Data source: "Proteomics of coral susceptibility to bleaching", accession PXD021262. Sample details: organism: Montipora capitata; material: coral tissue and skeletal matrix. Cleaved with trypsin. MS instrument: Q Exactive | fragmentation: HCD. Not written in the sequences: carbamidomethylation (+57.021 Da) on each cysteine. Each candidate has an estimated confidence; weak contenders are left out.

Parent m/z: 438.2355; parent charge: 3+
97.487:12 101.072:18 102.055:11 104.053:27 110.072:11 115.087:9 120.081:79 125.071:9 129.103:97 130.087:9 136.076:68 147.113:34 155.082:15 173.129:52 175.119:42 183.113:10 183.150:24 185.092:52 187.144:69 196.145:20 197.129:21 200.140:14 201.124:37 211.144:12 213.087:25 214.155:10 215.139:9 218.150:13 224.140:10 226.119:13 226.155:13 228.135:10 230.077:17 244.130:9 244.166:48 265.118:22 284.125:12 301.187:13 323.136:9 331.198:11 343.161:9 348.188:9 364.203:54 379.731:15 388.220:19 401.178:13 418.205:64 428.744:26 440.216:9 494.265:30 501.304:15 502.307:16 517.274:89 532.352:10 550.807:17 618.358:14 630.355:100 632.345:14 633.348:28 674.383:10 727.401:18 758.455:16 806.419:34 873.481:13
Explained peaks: y1 +R 175.119, y3 +NE 418.205, y4 +V 517.274, y5 +L 630.355, y6 +K 758.455, y6^2 379.731, y7 +D 873.481, y8^2 +N 494.265, y9^2 +I 550.807, b2 +DP 213.087, b4 +IN 440.216, y3-17 401.178, a2 185.092, IND internal 343.161, immonium E 102.055
Candidates, best first:
1) DPINDKLVNER | 0.99
PTMs: none; Molecular formula: C55H93N17O20; Theoretical neutral mass: 1311.6783 Da; Explained intensity: 31%; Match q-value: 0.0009